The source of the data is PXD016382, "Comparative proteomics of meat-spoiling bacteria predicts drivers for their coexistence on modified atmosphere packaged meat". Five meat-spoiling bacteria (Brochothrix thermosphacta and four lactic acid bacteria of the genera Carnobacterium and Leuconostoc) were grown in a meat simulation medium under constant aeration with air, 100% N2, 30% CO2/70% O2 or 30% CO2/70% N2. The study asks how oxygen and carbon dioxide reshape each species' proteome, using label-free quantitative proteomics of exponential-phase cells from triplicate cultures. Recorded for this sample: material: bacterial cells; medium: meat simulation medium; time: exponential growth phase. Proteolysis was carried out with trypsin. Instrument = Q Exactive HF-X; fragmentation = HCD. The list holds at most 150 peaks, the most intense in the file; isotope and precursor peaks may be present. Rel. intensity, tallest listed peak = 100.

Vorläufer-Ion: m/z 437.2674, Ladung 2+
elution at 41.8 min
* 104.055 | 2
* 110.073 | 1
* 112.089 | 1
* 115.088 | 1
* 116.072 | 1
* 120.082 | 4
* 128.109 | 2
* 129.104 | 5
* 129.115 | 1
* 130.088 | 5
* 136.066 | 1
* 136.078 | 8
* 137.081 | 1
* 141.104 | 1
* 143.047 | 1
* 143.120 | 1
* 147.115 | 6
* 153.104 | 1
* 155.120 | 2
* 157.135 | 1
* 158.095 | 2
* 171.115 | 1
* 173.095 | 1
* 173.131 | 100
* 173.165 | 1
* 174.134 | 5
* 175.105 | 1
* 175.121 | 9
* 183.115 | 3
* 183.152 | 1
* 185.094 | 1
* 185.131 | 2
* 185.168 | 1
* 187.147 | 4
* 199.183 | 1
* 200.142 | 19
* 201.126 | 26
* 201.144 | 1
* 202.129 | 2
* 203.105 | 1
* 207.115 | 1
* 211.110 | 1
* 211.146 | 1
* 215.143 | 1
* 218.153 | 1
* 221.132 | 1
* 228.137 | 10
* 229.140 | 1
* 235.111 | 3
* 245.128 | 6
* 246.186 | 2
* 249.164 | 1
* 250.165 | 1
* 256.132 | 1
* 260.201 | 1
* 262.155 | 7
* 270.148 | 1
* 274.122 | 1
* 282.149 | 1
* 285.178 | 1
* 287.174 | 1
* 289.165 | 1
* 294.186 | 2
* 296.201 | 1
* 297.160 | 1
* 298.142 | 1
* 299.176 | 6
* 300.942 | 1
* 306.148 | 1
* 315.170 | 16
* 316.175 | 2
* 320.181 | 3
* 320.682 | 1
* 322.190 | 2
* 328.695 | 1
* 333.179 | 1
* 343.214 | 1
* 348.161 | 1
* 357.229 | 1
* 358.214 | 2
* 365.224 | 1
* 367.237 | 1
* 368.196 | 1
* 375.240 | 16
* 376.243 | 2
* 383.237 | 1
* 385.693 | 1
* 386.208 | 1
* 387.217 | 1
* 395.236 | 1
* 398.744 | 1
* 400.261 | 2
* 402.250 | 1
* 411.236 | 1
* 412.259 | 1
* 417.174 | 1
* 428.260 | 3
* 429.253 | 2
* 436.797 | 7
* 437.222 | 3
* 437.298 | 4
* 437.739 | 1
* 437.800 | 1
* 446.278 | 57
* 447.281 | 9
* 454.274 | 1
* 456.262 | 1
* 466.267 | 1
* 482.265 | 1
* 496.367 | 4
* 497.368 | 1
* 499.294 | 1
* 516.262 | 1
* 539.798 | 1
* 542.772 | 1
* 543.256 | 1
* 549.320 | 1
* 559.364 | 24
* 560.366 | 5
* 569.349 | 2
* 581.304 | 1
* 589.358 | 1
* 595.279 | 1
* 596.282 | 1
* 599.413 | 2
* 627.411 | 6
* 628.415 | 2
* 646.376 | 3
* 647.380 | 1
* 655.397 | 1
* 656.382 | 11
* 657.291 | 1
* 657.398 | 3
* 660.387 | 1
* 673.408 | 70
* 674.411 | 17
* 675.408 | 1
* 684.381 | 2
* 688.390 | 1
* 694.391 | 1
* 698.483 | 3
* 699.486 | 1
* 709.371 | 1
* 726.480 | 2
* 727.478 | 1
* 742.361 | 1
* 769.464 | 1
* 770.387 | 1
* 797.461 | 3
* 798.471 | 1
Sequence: SLNIAISR
Reliability: confident, 99%
Modified residues: none
Elemental formula: C37H68N12O12
Explained intensity: 74%
Bond coverage: 6 of 7
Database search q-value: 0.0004
Order taken from the database: S1-L2
Fragment assignments: 175.121 y1, 262.155 y2, 375.240 y3, 446.278 y4, 559.364 y5, 673.408 y6, 201.126 b2, 315.170 b3, 499.294 b5, 158.095 y1-NH3, 245.128 y2-NH3, 357.229 y3-H2O, 358.214 y3-NH3, 429.253 y4-NH3, 655.397 y6-H2O, 656.382 y6-NH3, 328.695 y6-NH3++, 769.464 y7-NH3, 183.115 b2-H2O, 297.160 b3-H2O, 298.142 b3-NH3, 482.265 b5-NH3, 173.131 a2, 287.174 a3, 428.260 p-H2O++, 157.135 int. IA-CO, 185.131 int. IA, 200.142 int. LN-CO, 228.137 int. LN, 299.176 int. NIA, 412.259 int. LNIA, 112.089 imm. R-NH3, 129.115 imm. R, 174.134 a2 isotope, 201.144 int. LN-CO isotope, 202.129 b2 isotope, 229.140 int. LN isotope, 316.175 b3 isotope, 376.243 y3 isotope, 447.281 y4 isotope, 560.366 y5 isotope, 674.411 y6 isotope, 675.408 y6 2nd isotope